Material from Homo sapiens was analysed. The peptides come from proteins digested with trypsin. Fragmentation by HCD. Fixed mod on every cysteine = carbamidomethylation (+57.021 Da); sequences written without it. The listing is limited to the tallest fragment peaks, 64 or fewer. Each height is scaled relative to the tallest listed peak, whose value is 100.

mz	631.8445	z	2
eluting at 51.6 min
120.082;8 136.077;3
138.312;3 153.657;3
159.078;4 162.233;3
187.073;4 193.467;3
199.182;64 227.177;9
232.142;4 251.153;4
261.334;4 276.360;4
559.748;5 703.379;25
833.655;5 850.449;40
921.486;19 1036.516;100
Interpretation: LIN[Deamidated]AFASLAEGR, probability 90%
Modifications: deamidation on N3
Chemical formula: C56H91N15O18
Precursor error: +6.2 ppm
Matched intensity: 88%
Cleavages seen: 5 of 11
Observed mass: 1261.674 Da
Marked peaks:
120.082;8 [imm(F)] 136.077;3 [?]
138.312;3 [?] 153.657;3 [?]
159.078;4 [AS internal] 162.233;3 [?]
187.073;4 [N[Deamidated]A internal] 193.467;3 [?]
199.182;64 [a2] 227.177;9 [b2]
232.142;4 [y2] 251.153;4 [?]
261.334;4 [?] 276.360;4 [?]
559.748;5 [?] 703.379;25 [y7]
833.655;5 [?] 850.449;40 [y8]
921.486;19 [y9] 1036.516;100 [y10]